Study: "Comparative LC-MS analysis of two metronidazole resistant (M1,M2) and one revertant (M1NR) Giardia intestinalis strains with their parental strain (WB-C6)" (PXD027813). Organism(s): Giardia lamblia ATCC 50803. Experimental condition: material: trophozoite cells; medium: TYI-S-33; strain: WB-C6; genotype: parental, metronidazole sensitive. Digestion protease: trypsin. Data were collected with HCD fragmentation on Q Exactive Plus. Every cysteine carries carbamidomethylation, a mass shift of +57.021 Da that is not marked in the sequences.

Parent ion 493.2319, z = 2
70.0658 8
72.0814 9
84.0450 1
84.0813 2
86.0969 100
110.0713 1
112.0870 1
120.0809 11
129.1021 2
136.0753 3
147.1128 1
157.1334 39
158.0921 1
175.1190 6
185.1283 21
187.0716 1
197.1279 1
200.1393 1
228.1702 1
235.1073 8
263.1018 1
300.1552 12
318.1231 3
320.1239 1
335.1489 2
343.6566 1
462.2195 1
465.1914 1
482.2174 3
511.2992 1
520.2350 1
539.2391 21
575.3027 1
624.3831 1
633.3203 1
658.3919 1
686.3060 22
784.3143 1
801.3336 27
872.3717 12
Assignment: LADFGFCR
Estimated probability: 98%
Alternative assignments: none
PTMs: only the fixed ones
Share of listed intensity explained: 88%
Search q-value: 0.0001
Residues the ladder does not order: none
Annotated peaks:
imm L/I 86.0969
a2+ 157.1334
y6+ 801.3336
y5+ 686.3060
b2+ 185.1283
y4+ 539.2391
b3+ 300.1552
y7+ 872.3717
imm F 120.0809
DF-CO internal 235.1073
y1+ 175.1190
y2-NH3+ 318.1231
y3+ 482.2174
y2+ 335.1489
y5++ 343.6566
DF internal 263.1018
y1-NH3+ 158.0921
DFG internal 320.1239
AD internal 187.0716
y6-NH3+ 784.3143
y3-NH3+ 465.1914
imm R-NH3 112.0870